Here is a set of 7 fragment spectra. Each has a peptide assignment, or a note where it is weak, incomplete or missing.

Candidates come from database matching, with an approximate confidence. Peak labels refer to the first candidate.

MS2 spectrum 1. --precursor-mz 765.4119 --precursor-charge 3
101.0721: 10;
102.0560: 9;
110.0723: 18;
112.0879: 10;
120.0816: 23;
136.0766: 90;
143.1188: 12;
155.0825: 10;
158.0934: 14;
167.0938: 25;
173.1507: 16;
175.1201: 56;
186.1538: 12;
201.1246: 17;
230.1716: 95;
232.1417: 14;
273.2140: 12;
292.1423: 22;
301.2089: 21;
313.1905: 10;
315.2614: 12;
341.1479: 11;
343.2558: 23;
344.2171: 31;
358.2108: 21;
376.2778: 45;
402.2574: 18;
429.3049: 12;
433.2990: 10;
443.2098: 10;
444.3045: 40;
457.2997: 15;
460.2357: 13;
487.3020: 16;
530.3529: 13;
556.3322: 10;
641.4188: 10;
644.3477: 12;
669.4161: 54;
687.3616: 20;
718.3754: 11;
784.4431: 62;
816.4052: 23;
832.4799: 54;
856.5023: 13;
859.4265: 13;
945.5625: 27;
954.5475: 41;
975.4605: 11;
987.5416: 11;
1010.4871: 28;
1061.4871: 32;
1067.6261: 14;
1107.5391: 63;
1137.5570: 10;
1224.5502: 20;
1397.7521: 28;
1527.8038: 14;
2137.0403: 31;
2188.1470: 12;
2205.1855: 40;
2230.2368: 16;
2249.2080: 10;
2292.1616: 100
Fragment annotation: 102.0560 -> imm. E, 110.0723 -> imm. H, 112.0879 -> imm. R-NH3, 136.0766 -> imm. Y, 158.0934 -> y1-NH3, 175.1201 -> y1, 230.1716 -> tag ion, 273.2140 -> a1, 301.2089 -> b1, 402.2574 -> b2, 443.2098 -> y4-NH3, 460.2357 -> y4, 556.3322 -> b4, 641.4188 -> a5, 669.4161 -> b5, 687.3616 -> y7, 816.4052 -> y8, 832.4799 -> b6, 945.5625 -> b7, 1010.4871 -> y9, 1107.5391 -> y10
Peptide call: [TMT6plex]-ATPGLYILEPH[Carbamidomethyl]EGAVPGMR
Conf.: 75%

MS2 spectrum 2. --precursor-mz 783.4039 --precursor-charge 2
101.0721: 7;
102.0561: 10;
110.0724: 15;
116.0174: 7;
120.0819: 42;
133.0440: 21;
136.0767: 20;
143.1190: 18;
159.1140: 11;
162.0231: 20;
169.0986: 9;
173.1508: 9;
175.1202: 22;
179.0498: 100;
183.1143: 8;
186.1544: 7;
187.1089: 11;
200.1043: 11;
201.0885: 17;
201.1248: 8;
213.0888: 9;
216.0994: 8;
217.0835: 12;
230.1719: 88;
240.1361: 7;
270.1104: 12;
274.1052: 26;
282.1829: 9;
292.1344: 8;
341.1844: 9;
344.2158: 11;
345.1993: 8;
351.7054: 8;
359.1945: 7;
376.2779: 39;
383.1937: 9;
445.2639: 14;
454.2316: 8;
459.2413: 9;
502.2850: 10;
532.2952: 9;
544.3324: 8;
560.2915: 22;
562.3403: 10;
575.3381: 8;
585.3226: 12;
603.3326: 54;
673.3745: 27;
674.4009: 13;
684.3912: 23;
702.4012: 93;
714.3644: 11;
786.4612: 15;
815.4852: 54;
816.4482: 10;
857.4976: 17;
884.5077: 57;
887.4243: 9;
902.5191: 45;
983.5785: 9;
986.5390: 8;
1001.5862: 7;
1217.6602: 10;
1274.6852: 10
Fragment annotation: 133.0440 -> imm. C(cam), 159.1140 -> SV-CO internal, 169.0986 -> SV-H2O internal, 179.0498 -> y1, 183.1143 -> TV-H2O internal, 187.1089 -> SV internal, 201.1248 -> TV internal, 217.0835 -> TD internal, 230.1719 -> tag ion, 274.1052 -> TDG internal, 292.1344 -> y2, 344.2158 -> b1, 359.1945 -> TGTV internal, 445.2639 -> b2, 502.2850 -> b3, 575.3381 -> a4, 585.3226 -> b4-H2O, 603.3326 -> b4, 684.3912 -> b5-H2O, 702.4012 -> b5, 815.4852 -> b6, 884.5077 -> b7-H2O, 902.5191 -> b7, 983.5785 -> b8-H2O, 1001.5862 -> b8, 1217.6602 -> b10, 1274.6852 -> b11
Peptide call: [TMT6plex]-NTGTVISVTDGIC[Carbamidomethyl]
Conf.: 99%

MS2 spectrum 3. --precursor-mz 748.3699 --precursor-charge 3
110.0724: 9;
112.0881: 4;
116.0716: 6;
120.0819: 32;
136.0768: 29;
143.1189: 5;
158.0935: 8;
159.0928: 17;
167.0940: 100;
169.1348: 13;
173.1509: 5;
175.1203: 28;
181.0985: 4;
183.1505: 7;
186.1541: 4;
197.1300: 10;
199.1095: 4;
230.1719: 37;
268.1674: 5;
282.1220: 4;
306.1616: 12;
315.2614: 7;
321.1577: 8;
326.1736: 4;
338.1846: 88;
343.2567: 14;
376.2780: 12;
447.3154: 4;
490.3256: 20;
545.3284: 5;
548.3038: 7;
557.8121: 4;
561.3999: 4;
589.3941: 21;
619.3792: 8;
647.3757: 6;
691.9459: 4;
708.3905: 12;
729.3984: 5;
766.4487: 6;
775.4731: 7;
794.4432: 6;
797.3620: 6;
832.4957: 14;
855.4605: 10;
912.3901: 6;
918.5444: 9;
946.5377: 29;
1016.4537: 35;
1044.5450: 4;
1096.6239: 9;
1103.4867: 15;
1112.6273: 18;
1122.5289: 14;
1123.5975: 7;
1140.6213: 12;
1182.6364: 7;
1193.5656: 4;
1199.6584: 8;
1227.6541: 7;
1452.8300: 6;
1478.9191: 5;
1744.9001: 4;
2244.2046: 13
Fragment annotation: 110.0724 -> imm. H, 112.0881 -> imm. R-NH3, 120.0819 -> imm. F, 136.0768 -> imm. Y, 158.0935 -> y1-NH3, 159.0928 -> imm. W, 175.1203 -> y1, 181.0985 -> PT-H2O internal, 199.1095 -> PT internal, 230.1719 -> tag ion, 282.1220 -> H[Carbamidomethyl]S internal, 315.2614 -> a1, 321.1577 -> y2-NH3, 338.1846 -> y2, 343.2567 -> b1, 490.3256 -> b2, 561.3999 -> a3, 589.3941 -> b3, 775.4731 -> b4, 832.4957 -> b5, 918.5444 -> a6, 946.5377 -> b6, 1016.4537 -> y8, 1103.4867 -> y9, 1112.6273 -> a7, 1123.5975 -> b7-NH3, 1140.6213 -> b7, 1199.6584 -> a8, 1227.6541 -> b8
Peptide call: [TMT6plex]-LFVWGNH[Carbamidomethyl]SPTMYADYR
Conf.: 90%

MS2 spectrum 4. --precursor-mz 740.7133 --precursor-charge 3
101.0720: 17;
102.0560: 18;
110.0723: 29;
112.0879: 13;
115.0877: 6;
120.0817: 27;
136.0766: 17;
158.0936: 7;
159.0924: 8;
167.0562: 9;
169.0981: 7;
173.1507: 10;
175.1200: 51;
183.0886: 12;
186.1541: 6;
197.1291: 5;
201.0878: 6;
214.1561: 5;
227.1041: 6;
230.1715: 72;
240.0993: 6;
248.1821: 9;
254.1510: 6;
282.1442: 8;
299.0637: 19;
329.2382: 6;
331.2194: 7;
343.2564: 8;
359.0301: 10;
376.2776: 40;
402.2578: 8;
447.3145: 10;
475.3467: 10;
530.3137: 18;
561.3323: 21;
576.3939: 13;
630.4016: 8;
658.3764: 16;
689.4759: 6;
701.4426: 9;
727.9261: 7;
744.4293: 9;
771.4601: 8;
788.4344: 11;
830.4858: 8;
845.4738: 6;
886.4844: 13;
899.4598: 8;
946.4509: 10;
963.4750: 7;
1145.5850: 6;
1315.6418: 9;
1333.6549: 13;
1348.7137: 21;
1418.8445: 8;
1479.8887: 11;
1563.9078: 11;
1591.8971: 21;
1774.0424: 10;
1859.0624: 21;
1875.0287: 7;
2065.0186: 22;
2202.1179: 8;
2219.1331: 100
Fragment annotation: 101.0720 -> imm. Q, 102.0560 -> imm. E, 112.0879 -> imm. R-NH3, 158.0936 -> y1-NH3, 175.1200 -> y1, 230.1715 -> tag ion, 331.2194 -> b1, 402.2578 -> b2, 530.3137 -> b3, 561.3323 -> y4, 658.3764 -> b4, 771.4601 -> b5, 886.4844 -> b6, 946.4509 -> y8-NH3, 963.4750 -> y8, 1315.6418 -> y11-H2O, 1333.6549 -> y11, 2219.1331 -> precursor
Peptide call: [TMT6plex]-TAQQIDQLESEADRVMR as its M+1 isotope
Conf.: 99%

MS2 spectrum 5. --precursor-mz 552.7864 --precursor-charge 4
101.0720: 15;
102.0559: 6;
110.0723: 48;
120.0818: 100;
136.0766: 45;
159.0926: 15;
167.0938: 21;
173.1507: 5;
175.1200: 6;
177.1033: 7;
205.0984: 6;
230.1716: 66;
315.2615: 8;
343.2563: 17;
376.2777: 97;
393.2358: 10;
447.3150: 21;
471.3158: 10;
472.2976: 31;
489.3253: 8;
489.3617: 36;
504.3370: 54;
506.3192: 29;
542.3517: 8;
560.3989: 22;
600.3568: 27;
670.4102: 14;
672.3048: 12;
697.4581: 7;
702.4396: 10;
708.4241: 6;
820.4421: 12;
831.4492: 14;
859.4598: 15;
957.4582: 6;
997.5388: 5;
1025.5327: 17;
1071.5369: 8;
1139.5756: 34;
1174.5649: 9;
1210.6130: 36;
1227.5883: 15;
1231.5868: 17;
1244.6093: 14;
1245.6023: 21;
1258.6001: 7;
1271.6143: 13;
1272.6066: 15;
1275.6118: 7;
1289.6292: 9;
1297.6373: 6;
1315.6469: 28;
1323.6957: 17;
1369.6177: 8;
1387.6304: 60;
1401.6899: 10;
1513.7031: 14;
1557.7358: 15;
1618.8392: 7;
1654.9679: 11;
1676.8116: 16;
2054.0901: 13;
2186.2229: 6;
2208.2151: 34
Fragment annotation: 101.0720 -> imm. Q, 102.0559 -> imm. E, 120.0818 -> imm. F, 136.0766 -> imm. Y, 177.1033 -> GF-CO internal, 205.0984 -> GF internal, 230.1716 -> tag ion, 315.2615 -> a1, 343.2563 -> b1, 376.2777 -> y1, 447.3150 -> y2, 472.2976 -> b2, 504.3370 -> y3, 600.3568 -> b3, 708.4241 -> y5, 820.4421 -> b5, 1174.5649 -> y9, 1244.6093 -> a9, 1272.6066 -> b9, 1275.6118 -> y10, 1369.6177 -> b10-H2O, 1387.6304 -> b10, 1557.7358 -> b12
Peptide call: [TMT6plex]-IEQYGLTAEDLGFGAK[TMT6plex] with a calcium ion in place of two protons (+37.947 Da); the site is not settled
Conf.: 90%

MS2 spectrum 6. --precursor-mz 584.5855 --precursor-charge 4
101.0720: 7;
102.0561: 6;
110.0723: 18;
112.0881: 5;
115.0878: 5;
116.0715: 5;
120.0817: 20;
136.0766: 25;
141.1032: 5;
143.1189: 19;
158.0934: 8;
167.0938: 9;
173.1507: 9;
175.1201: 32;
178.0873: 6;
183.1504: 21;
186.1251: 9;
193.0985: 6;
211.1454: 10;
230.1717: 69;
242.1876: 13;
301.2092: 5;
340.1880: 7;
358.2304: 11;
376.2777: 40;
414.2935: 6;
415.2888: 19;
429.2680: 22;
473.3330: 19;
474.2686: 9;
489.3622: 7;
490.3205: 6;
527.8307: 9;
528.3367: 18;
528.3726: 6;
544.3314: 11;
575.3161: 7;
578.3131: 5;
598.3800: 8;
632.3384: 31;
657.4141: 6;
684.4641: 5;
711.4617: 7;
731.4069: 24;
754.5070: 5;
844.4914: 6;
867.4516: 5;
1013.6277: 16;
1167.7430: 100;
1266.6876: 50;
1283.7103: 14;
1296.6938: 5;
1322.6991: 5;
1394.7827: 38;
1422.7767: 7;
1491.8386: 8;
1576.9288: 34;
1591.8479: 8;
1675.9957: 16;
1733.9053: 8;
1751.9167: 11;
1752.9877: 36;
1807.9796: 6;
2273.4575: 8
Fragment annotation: 101.0720 -> a1, 102.0561 -> imm. E, 112.0881 -> imm. R-NH3, 158.0934 -> y1-NH3, 175.1201 -> y1, 230.1717 -> tag ion, 474.2686 -> y4, 575.3161 -> y5, 632.3384 -> y6, 731.4069 -> y7, 844.4914 -> y8, 1394.7827 -> b10, 1491.8386 -> b11
Peptide call: QAVPC[Carbamidomethyl]LRPDK[TMT6plex]PLVGTGIER
Conf.: 90%

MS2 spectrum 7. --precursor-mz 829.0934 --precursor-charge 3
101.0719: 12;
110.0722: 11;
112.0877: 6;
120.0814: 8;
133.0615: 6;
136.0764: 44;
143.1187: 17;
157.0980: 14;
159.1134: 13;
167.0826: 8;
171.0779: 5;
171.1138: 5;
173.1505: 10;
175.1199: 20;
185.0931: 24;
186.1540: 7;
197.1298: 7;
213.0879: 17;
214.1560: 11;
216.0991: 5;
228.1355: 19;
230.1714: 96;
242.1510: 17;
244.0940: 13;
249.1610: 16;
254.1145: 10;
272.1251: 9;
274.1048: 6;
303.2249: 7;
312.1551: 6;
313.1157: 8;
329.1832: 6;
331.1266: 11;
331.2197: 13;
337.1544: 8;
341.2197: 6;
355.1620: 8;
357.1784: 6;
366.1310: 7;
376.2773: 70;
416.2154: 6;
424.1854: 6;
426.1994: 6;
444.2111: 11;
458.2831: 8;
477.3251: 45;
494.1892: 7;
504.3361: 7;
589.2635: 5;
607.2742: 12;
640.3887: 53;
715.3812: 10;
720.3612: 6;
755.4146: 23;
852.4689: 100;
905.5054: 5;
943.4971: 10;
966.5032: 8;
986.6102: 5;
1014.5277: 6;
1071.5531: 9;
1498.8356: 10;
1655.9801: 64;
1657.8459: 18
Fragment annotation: 101.0719 -> imm. Q, 136.0764 -> imm. Y, 230.1714 -> tag ion, 242.1510 -> AGI internal, 244.0940 -> DAG internal, 249.1610 -> a2, 254.1145 -> SPS-H2O internal, 272.1251 -> SPS internal, 274.1048 -> SDA internal, 329.1832 -> QIS internal, 331.1266 -> SDAG internal, 341.2197 -> IVQ internal, 357.1784 -> DAGI internal, 366.1310 -> YSD internal, 376.2773 -> y1, 477.3251 -> y2, 589.2635 -> b6-H2O, 607.2742 -> b6, 640.3887 -> y3, 720.3612 -> b7, 755.4146 -> y4, 852.4689 -> y5, 966.5032 -> y6
Peptide call: IYSDAGIVQISPSSTNPDYTK[TMT6plex]
Conf.: 90%

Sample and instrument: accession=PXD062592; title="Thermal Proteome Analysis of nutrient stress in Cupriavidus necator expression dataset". The sample was sourced from Cupriavidus necator H16. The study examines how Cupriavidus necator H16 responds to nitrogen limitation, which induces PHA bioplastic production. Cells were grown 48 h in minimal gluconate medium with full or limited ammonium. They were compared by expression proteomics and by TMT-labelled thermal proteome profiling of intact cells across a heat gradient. Protease: trypsin. Source instrument: Q Exactive. Note that fragments of known charge are reported as if singly charged.